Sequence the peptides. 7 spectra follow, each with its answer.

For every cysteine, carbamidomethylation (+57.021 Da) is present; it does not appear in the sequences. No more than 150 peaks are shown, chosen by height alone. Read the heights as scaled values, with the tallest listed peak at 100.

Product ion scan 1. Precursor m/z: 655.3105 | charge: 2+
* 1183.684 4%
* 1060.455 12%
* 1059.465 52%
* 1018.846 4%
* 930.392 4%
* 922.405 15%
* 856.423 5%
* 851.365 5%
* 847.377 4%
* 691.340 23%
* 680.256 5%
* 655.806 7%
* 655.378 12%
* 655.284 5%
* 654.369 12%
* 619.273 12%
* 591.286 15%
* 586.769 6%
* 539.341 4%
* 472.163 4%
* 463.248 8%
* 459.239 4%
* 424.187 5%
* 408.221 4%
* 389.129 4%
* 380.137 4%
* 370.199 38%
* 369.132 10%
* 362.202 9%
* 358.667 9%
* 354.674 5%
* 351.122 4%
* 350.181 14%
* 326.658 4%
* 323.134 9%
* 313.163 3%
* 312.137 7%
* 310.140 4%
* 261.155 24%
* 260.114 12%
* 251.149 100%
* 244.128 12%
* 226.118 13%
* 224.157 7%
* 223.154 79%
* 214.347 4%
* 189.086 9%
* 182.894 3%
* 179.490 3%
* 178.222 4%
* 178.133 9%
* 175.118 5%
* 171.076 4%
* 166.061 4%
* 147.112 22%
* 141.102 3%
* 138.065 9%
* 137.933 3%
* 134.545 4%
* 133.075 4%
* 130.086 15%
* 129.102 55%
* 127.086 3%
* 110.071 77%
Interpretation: HLHACPMTTNK [near certain]
Peak labels:
147.112  y1
261.155  y2
362.202  y3
463.248  y4
691.340  y6
851.365  y7
922.405  y8
1059.465  y9
251.149  b2
459.239  b4
619.273  b5
310.140  b5^2
358.667  b6^2
424.187  b7^2
129.102  y1-H2O
130.086  y1-NH3
244.128  y2-NH3
370.199  b3-H2O
223.154  a2
369.132  HAC internal
389.129  CPM internal
110.071  imm H
224.157  a2 M+1

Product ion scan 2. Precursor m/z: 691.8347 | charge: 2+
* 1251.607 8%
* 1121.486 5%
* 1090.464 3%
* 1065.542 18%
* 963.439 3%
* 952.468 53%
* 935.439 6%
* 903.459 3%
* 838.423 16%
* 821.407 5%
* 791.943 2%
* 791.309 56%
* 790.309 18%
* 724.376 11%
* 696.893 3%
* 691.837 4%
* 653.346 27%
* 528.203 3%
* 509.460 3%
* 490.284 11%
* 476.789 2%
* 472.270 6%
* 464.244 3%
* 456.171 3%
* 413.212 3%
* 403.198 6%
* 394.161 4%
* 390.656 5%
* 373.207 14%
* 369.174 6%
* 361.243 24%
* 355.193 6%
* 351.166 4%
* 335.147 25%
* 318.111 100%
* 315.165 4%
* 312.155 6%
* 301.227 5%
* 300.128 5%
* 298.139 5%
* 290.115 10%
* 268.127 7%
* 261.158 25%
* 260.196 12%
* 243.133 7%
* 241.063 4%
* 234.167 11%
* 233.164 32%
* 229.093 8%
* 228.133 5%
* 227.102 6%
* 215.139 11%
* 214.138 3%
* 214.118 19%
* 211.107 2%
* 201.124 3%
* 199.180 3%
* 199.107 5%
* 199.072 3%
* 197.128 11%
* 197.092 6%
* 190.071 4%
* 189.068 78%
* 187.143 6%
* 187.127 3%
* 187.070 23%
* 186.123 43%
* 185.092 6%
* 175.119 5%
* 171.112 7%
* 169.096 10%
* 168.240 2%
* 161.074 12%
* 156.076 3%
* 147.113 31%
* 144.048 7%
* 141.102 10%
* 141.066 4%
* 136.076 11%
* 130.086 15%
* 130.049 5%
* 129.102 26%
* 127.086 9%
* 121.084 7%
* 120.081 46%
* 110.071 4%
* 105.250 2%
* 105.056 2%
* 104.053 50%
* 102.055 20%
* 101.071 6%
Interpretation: MGEINNAYETLK [near certain]
Peak labels:
147.113  y1
260.196  y2
361.243  y3
490.284  y4
653.346  y5
724.376  y6
838.423  y7
952.468  y8
1065.542  y9
1251.607  y11
189.068  b2
318.111  b3
129.102  y1-H2O
130.086  y1-NH3
472.270  y4-H2O
821.407  y7-NH3
935.439  y8-NH3
528.203  b5-NH3
161.074  a2
290.115  a3
187.070  GE internal
187.143  TL-CO internal
197.128  TL-H2O internal
215.139  TL internal
228.133  IN internal
229.093  NN internal
243.133  EI internal
300.128  NNA internal
394.161  YET internal
413.212  INNA internal
102.055  imm E
104.053  imm M
136.076  imm Y
105.056  imm M M+1
190.071  b2 M+1

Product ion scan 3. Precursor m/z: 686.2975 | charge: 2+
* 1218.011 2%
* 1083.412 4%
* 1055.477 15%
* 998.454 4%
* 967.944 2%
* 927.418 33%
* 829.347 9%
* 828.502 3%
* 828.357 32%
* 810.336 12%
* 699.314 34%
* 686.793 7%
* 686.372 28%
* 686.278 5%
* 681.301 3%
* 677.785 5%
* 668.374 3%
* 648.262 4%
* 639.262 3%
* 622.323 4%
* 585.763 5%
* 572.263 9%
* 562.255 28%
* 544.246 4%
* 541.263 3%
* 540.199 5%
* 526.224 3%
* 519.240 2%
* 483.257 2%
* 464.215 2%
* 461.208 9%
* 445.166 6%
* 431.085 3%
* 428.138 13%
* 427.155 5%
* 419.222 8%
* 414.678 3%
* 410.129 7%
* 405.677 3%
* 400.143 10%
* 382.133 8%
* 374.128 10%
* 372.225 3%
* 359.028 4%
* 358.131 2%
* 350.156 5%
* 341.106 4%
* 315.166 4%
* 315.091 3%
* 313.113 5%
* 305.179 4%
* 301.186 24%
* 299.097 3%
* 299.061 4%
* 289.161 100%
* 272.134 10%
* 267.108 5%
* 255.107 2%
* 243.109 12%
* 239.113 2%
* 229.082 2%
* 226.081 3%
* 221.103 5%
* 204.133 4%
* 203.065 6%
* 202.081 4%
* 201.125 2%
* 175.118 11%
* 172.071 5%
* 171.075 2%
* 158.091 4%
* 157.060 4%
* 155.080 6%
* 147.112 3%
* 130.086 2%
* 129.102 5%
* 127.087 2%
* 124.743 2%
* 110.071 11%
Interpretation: SDNGAVEHTGDNR [near certain]
Peak labels:
175.118  y1
289.161  y2
461.208  y4
562.255  y5
699.314  y6
350.156  y6^2
828.357  y7
414.678  y7^2
927.418  y8
464.215  y8^2
998.454  y9
1055.477  y10
203.065  b2
374.128  b4
445.166  b5
810.336  b8
405.677  b8^2
1083.412  b11
158.091  y1-NH3
272.134  y2-NH3
544.246  y5-H2O
681.301  y6-H2O
519.240  y10-H2O^2
299.097  b3-H2O
427.155  b5-H2O
428.138  b5-NH3
526.224  b6-H2O
677.785  precursor-NH3^2
172.071  NG internal
221.103  HT-H2O internal
239.113  HT internal
243.109  NGA internal
267.108  EH internal
358.131  DNGA internal
110.071  imm H

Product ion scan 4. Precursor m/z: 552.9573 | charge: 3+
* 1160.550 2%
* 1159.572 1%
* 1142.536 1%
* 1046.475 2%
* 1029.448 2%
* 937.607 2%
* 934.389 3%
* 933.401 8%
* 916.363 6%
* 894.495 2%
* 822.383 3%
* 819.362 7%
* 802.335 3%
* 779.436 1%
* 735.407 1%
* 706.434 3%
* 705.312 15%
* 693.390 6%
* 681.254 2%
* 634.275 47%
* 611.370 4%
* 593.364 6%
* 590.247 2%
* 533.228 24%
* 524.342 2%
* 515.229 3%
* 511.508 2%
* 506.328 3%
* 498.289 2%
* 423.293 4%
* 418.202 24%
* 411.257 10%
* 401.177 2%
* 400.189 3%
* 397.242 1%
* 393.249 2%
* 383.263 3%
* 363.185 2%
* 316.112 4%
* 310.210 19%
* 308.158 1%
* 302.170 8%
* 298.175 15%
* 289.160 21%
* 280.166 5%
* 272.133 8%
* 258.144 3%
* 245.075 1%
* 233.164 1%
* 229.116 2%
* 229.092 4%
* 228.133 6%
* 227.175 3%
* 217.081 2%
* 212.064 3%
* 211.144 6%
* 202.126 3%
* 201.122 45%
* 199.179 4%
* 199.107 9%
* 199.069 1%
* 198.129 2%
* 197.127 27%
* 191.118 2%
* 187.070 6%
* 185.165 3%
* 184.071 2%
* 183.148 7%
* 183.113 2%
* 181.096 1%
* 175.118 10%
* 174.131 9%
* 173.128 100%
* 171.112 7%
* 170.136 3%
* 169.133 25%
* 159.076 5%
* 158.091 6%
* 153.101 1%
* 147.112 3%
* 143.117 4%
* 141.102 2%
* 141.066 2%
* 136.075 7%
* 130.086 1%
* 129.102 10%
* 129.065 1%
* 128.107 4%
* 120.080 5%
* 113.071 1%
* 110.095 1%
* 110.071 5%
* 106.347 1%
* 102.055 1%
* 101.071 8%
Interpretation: TVTPVLLNNATDENR [near certain]
Peak labels:
175.118  y1
289.160  y2
418.202  y3
533.228  y4
634.275  y5
705.312  y6
819.362  y7
933.401  y8
1046.475  y9
1159.572  y10
201.122  b2
302.170  b3
498.289  b5
611.370  b6
158.091  y1-NH3
272.133  y2-NH3
400.189  y3-H2O
401.177  y3-NH3
802.335  y7-NH3
916.363  y8-NH3
1029.448  y9-NH3
515.229  y9-NH3^2
1142.536  y10-NH3
183.113  b2-H2O
593.364  b6-H2O
173.128  a2
169.133  PV-CO internal
171.112  TP-CO internal
181.096  TP-H2O internal
197.127  PV internal
199.069  TD-H2O internal
199.107  TP internal
199.179  LL-CO internal
217.081  TD internal
227.175  LL internal
228.133  LN internal
229.092  NN internal
245.075  DE internal
280.166  VTP-H2O internal
298.175  VTP internal
310.210  PVL internal
397.242  VTPV internal
411.257  TPVL internal
423.293  PVLL internal
102.055  imm E
170.136  PV-CO internal M+1
174.131  a2 M+1
198.129  PV internal M+1
202.126  b2 M+1

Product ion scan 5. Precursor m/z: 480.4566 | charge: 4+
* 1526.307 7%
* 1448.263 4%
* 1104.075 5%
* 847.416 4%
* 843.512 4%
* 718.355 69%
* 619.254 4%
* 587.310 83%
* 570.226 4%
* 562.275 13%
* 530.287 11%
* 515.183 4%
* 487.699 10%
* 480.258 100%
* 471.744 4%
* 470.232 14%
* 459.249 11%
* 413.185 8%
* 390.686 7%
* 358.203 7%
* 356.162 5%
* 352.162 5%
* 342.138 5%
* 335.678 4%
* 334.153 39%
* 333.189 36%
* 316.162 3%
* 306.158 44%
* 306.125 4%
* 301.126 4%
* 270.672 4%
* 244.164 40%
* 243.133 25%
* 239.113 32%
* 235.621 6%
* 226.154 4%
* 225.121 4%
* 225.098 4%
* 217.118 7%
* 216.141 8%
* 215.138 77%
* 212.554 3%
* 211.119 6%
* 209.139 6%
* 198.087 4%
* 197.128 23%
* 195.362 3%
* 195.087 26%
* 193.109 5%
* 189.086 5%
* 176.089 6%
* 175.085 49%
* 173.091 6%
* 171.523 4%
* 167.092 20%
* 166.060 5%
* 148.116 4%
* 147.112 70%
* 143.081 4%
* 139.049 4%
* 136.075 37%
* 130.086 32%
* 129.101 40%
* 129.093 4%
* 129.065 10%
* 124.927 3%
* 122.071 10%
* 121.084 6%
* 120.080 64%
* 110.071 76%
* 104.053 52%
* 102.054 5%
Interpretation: THVSHM[Oxidation]EEGDFYHGEK [very likely]
Peak labels:
147.112  y1
167.092  y3^2
470.232  y4
235.621  y4^2
390.686  y6^2
239.113  b2
562.275  b5
342.138  b9^3
570.226  b10^2
129.101  y1-H2O
130.086  y1-NH3
211.119  a2
102.054  imm E
104.053  imm M
110.071  imm H
120.080  imm F
136.075  imm Y
121.084  imm F M+1
148.116  y1 M+1

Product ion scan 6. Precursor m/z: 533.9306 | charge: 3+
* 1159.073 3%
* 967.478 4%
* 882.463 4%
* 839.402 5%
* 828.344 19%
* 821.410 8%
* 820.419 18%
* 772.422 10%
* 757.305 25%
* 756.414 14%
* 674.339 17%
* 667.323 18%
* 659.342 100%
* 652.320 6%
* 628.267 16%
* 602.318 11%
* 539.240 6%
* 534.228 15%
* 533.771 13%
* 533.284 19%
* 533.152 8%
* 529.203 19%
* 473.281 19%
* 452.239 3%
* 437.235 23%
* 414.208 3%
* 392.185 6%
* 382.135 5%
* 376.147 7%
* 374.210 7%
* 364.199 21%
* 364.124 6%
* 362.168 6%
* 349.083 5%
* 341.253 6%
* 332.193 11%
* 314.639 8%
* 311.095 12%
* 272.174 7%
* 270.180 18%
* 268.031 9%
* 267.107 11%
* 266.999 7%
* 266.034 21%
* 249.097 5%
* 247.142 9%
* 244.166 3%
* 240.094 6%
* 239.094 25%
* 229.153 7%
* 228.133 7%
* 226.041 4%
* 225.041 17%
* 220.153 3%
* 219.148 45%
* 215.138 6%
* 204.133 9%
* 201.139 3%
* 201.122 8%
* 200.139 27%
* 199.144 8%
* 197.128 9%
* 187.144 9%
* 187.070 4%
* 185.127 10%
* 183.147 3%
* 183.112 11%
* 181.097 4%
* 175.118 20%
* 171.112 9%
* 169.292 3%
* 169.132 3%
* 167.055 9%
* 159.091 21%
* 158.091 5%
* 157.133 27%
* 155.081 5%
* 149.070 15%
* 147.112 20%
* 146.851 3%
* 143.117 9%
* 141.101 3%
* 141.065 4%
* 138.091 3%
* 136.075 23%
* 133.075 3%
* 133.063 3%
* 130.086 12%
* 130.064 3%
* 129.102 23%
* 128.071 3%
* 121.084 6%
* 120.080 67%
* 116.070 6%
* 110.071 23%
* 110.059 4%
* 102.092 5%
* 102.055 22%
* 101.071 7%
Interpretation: HEDFVEAIGEVQAR [near certain]
Peak labels:
175.118  y1
374.210  y3
473.281  y4
602.318  y5
659.342  y6
772.422  y7
667.323  y12^2
267.107  b2
382.135  b3
529.203  b4
628.267  b5
314.639  b5^2
757.305  b6
828.344  b7
158.091  y1-NH3
249.097  b2-H2O
364.124  b3-H2O
362.168  DFV internal
101.071  imm Q
102.055  imm E
110.071  imm H
120.080  imm F
121.084  imm F M+1

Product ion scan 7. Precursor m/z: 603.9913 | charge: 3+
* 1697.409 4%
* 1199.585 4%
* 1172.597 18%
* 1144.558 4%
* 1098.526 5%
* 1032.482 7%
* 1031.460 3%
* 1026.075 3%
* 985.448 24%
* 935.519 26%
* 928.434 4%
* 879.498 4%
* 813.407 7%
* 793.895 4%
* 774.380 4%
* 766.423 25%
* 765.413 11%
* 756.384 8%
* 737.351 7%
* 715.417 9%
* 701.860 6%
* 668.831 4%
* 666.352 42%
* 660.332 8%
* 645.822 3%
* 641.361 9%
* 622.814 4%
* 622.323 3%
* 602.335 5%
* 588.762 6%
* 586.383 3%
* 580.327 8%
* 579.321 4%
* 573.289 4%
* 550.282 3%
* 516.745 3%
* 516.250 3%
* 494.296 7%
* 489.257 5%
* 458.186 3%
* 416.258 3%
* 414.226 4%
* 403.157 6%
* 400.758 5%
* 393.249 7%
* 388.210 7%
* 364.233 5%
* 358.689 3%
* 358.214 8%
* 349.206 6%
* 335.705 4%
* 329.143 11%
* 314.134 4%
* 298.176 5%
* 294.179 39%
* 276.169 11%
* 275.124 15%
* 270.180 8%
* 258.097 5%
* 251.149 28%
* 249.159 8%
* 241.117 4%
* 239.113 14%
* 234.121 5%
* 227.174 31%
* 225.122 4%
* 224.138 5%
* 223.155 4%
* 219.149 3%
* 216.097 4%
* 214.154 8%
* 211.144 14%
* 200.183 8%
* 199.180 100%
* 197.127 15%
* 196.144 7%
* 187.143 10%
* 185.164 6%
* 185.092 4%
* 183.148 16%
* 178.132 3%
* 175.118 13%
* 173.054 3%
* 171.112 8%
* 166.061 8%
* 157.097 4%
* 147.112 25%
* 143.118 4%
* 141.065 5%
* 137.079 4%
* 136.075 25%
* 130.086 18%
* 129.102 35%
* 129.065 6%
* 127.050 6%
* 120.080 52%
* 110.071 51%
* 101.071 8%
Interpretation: QLDPLVIGEEHYAVAR [very likely]
Peak labels:
175.118  y1
416.258  y4
579.321  y5
358.689  y6^2
516.250  y9^2
1144.558  y10
622.323  y11^2
224.138  b2-H2O
225.122  b2-NH3
550.282  b5-NH3
774.380  b14-NH3^2
101.071  a1
214.154  a2
110.071  imm H
136.075  imm Y
137.079  imm Y M+1

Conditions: Protein digestion was performed with trypsin. The instrument in this experiment was Q Exactive. Multiply charged fragments may be listed at their singly charged m/z, since the data were charge-deconvoluted.